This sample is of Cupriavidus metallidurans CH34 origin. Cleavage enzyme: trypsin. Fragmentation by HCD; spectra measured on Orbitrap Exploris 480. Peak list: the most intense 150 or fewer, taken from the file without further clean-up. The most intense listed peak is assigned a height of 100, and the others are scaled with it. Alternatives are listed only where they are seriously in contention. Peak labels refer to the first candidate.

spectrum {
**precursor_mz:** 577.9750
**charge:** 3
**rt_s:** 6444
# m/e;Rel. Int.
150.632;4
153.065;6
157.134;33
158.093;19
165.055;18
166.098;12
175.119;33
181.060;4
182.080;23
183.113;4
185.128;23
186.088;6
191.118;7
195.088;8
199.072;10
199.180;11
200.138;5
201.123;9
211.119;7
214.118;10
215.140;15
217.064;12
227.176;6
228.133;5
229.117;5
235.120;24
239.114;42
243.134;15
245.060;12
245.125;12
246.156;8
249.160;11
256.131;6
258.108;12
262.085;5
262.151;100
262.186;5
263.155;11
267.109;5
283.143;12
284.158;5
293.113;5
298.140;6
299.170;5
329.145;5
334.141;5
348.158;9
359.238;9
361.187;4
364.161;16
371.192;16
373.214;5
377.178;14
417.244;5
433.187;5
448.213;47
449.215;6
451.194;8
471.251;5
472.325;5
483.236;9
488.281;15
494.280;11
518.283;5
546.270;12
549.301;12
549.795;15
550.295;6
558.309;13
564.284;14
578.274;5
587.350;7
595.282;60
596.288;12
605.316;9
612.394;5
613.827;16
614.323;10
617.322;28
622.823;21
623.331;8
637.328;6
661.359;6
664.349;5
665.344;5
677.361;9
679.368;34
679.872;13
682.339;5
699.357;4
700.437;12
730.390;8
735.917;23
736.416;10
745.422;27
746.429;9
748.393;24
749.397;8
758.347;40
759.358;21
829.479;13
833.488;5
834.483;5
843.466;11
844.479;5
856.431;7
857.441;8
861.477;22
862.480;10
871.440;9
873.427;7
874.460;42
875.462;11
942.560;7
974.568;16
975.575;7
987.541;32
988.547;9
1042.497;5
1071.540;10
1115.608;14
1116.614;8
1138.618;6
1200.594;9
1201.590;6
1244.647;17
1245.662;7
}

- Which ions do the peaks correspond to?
  175.119 [y1] | 262.151 [y2] | 377.178 [y3] | 448.213 [y4] | 595.282 [y5] | 298.140 [y5 2+] | 758.347 [y6] | 871.440 [y7] | 1071.540 [y9] | 1200.594 [y10] | 185.128 [b2] | 661.359 [b6] | 748.393 [b7] | 861.477 [b8] | 974.568 [b9] | 158.093 [y1-NH3] | 245.125 [y2-NH3] | 730.390 [b7-H2O] | 843.466 [b8-H2O] | 157.134 [a2] | 833.488 [a8] | 334.141 [internal-FAD] | 364.161 [internal-PHE] | 451.194 [internal-PHES] | 677.361 [internal-PHESLL] | 263.155 [y2 isotope] | 449.215 [y4 isotope] | 596.288 [y5 isotope] | 749.397 [b7 isotope] | 862.480 [b8 isotope] | 975.575 [b9 isotope] | 1201.590 [y10 isotope]

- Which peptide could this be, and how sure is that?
  ALLPHESLLYFADSR
Estimated confidence: very high
Not ruled out: none found
Apparently also in the isolation window: M[+15.9949]NIIEQIEKEEIAR [z=3] - 246.156 [y2] | 262.085 [b2] | 359.238 [y3] | 488.281 [y4] | 617.322 [y5] | 745.422 [y6] | 874.460 [y7] | 987.541 [y8] | 1115.608 [y9] | 1244.647 [y10]